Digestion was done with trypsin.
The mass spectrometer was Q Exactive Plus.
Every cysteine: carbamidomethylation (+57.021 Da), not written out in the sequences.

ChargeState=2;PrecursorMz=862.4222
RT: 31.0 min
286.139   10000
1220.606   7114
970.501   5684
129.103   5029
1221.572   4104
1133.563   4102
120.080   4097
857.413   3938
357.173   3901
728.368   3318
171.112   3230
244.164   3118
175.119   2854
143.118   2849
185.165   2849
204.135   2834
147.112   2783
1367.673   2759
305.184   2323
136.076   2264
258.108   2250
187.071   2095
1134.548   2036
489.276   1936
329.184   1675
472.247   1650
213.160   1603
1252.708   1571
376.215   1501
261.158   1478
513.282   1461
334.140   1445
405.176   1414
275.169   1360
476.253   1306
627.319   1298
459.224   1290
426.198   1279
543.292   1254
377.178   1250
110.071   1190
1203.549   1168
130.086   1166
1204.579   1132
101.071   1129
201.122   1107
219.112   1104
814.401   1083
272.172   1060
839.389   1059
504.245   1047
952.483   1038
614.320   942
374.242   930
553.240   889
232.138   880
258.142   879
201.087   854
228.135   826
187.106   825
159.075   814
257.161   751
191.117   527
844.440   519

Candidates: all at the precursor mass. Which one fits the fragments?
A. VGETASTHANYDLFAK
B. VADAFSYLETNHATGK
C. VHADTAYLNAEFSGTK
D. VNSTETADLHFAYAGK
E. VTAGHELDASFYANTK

Answer B: VADAFSYLETNHATGK. b and y ions that find a matching peak: 2 for A, 16 for B, 2 for C, 3 for D and 3 for E.

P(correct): 99%
Assignments: 110.071 -> imm. H; 120.080 -> imm. F; 129.103 -> y1-H2O; 130.086 -> y1-NH3; 136.076 -> imm. Y; 143.118 -> a2; 147.112 -> y1; 159.075 -> internal TG; 171.112 -> b2; 187.071 -> internal AD; 187.106 -> y2-NH3; 191.117 -> internal AF-CO; 204.135 -> y2; 219.112 -> internal AF; 258.108 -> internal ADA; 258.142 -> a3; 286.139 -> b3; 305.184 -> y3; 329.184 -> a4; 334.140 -> internal DAF; 357.173 -> b4; 376.215 -> y4; 405.176 -> internal ADAF; 476.253 -> a5; 504.245 -> b5; 513.282 -> y5; 627.319 -> y6; 728.368 -> y7; 839.389 -> y8-H2O; 857.413 -> y8; 952.483 -> y9-H2O; 970.501 -> y9; 1133.563 -> y10; 1203.549 -> y11-NH3; 1220.606 -> y11; 1367.673 -> y12